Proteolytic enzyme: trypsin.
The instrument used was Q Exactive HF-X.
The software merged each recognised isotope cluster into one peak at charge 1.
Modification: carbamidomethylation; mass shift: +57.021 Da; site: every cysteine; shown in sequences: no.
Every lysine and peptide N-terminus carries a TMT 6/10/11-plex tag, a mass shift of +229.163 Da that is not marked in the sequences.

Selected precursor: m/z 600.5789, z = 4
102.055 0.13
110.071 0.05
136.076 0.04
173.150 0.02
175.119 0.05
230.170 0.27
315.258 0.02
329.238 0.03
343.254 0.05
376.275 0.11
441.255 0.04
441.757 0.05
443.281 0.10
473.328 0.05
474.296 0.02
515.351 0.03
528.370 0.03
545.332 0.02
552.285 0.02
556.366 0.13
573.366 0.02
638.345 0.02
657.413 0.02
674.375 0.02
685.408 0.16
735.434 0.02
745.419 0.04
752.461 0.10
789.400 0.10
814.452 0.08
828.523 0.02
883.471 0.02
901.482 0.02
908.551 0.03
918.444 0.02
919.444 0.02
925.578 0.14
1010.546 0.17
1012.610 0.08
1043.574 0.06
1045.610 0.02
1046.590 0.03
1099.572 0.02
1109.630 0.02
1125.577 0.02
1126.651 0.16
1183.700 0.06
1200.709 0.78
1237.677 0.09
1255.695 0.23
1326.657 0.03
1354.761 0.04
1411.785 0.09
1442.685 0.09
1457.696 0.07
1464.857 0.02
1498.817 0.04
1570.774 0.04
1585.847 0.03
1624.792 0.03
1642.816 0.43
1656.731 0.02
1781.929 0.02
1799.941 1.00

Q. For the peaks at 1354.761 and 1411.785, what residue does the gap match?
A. Difference 57.024, in line with glycine (G) (residue mass 57.021).

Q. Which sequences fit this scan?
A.
* VNLEESSGVENSPAGARPK	confident

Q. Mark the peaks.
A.
376.275: y1
473.328: y2
828.523: y6
925.578: y7
1012.610: y8
1126.651: y9
1255.695: y10
1354.761: y11
1411.785: y12
1498.817: y13
1585.847: y14
329.238: b1
443.281: b2
556.366: b3
685.408: b4
814.452: b5
901.482: b6
1642.816: b14
908.551: y7-17
1109.630: y9-17
1237.677: y10-18
883.471: b6-18
1457.696: b12-17
1624.792: b14-18
528.370: a3
657.413: a4
102.055: immonium E
230.170: whole tag

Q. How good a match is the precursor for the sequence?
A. Theory gives m/z 600.5787; the error is then +0.3 ppm.

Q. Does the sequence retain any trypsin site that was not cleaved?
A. Count: 0.

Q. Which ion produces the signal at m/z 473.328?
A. m/z 473.328: y2, the last 2 residues (PK), charge 1+.